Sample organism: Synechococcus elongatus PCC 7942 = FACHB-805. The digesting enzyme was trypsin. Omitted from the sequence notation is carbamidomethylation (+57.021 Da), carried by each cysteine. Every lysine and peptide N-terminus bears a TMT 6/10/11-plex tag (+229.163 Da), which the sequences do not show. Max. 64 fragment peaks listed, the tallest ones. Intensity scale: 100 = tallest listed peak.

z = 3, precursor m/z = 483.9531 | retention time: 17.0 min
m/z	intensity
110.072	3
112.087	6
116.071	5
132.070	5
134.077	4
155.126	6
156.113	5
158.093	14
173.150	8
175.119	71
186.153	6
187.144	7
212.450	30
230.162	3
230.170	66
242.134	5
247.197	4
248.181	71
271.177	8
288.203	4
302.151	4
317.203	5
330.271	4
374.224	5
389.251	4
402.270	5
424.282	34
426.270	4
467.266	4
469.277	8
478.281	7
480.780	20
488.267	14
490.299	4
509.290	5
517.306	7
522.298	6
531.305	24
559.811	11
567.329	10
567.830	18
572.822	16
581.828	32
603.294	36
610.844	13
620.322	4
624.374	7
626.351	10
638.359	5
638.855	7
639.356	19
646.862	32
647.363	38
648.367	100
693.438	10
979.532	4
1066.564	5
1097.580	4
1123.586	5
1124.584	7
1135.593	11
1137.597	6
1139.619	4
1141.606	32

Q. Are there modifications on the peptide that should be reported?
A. None.

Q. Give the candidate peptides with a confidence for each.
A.
  SGNDKTTIR | 0.99

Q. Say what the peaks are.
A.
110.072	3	unassigned
112.087	6	imm(R-NH3)
116.071	5	unassigned
132.070	5	unassigned
134.077	4	unassigned
155.126	6	unassigned
156.113	5	unassigned
158.093	14	y(1)-NH3
173.150	8	unassigned
175.119	71	y(1)
186.153	6	unassigned
187.144	7	unassigned
212.450	30	unassigned
230.162	3	unassigned
230.170	66	tag ion
242.134	5	unassigned
247.197	4	unassigned
248.181	71	unassigned
271.177	8	y(2)-NH3
288.203	4	y(2)
302.151	4	unassigned
317.203	5	b(1)
330.271	4	unassigned
374.224	5	b(2)
389.251	4	y(3)
402.270	5	unassigned
424.282	34	y(5)++
426.270	4	unassigned
467.266	4	unassigned
469.277	8	unassigned
478.281	7	precursor-NH3+++
480.780	20	b(5)++
488.267	14	b(3)
490.299	4	y(4)
509.290	5	unassigned
517.306	7	unassigned
522.298	6	b(6)-H2O++
531.305	24	b(6)++
559.811	11	unassigned
567.329	10	y(8)++
567.830	18	unassigned
572.822	16	b(7)-H2O++
581.828	32	b(7)++
603.294	36	b(4)
610.844	13	unassigned
620.322	4	unassigned
624.374	7	unassigned
626.351	10	unassigned
638.359	5	unassigned
638.855	7	unassigned
639.356	19	unassigned
646.862	32	unassigned
647.363	38	unassigned
648.367	100	unassigned
693.438	10	unassigned
979.532	4	unassigned
1066.564	5	unassigned
1097.580	4	unassigned
1123.586	5	unassigned
1124.584	7	unassigned
1135.593	11	unassigned
1137.597	6	unassigned
1139.619	4	unassigned
1141.606	32	unassigned

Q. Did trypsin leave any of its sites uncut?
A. 1 (after K5).